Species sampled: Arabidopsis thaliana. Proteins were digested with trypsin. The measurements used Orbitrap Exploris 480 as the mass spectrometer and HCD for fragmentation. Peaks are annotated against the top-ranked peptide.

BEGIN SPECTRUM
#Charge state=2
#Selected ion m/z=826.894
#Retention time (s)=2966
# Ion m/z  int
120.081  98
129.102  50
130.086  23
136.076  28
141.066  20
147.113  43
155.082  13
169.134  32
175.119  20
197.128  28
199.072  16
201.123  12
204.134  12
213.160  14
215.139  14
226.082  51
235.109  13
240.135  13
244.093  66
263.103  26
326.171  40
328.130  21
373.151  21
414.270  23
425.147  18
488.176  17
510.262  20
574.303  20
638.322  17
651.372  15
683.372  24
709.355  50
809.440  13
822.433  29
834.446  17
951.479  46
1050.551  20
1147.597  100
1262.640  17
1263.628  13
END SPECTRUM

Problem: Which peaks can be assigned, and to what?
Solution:
147.11  y1
510.26  y4
638.32  y5
709.36  y6
822.43  y7
951.48  y8
1050.55  y9
1147.60  y10
574.30  y10++
1262.64  y11
244.09  b2
129.10  y1-H2O
130.09  y1-NH3
226.08  b2-H2O
373.15  b3-H2O
488.18  b4-H2O
169.13  internal PV-CO
197.13  internal PV
235.11  internal AY
263.10  internal FD
326.17  internal PVE
120.08  F immonium
136.08  Y immonium

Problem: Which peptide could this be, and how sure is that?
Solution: ENFDPVEIAQAYEK
Est. probability: 0.99
Alternative assignments: none close

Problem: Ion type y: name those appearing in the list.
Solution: y1, y4, y5, y6, y7, y8, y9, y10 and y11.